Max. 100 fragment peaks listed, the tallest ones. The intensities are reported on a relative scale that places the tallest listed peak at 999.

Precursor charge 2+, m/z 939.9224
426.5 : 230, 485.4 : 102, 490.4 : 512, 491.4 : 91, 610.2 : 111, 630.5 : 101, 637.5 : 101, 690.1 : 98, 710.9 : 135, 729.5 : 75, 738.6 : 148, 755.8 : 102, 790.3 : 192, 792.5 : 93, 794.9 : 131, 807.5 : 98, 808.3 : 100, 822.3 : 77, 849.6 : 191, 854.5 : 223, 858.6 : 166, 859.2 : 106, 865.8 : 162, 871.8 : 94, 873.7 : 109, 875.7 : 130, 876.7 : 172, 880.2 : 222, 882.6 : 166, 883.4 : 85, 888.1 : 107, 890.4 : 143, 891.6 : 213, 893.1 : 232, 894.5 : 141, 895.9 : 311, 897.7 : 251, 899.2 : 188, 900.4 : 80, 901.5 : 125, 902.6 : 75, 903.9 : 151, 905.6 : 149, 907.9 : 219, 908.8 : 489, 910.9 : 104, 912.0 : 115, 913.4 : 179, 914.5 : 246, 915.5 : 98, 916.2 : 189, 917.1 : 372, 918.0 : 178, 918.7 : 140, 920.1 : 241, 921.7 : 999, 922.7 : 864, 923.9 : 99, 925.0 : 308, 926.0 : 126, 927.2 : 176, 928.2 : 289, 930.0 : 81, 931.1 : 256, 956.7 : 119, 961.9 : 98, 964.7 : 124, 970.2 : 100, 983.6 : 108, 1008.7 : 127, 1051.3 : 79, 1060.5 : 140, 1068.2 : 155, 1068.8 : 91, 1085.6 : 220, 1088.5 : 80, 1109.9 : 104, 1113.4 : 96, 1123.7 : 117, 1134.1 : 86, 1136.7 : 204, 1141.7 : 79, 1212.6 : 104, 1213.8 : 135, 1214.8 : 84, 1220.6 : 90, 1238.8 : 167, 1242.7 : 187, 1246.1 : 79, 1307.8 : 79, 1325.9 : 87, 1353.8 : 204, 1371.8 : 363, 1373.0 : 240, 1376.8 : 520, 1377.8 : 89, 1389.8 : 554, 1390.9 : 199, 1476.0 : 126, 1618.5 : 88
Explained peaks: 485.4 -> b6-H2O | 490.4 -> y4 | 491.4 -> y4 13C | 637.5 -> y5 | 729.5 -> y12-H2O²⁺ | 738.6 -> y6 or y12²⁺ | 905.6 -> b9-H2O | 931.1 -> prec-H2O²⁺ | 956.7 -> y8 | 1085.6 -> y9 | 1123.7 -> b11-H2O | 1141.7 -> b11 | 1213.8 -> y10 | 1214.8 -> y10 13C | 1242.7 -> b12 | 1371.8 -> b13-H2O | 1373.0 -> b13-H2O 13C | 1376.8 -> y11 | 1377.8 -> y11 13C | 1389.8 -> b13 | 1390.9 -> b13 13C
What it could be: {"GSTGTVYQEAM[Oxidation]TFPAM[Oxidation]R": "confident, 99%"}
Formula: C79H123N21O28S2
Calculated mass: 1877.8288 Da
Error: +0.8 ppm
Intensity explained: 24%
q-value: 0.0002

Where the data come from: Source organism: Selaginella moellendorffii. Conditions of this sample: run type: fraction series; material: green tissue; extract: native protein extract, size exclusion chromatography; fraction: SEC fraction 05. The protein sample was treated with trypsin for digestion. MS used: Orbitrap Fusion Lumos. Low-resolution MS/MS; allow 0.5 m/z on fragment masses.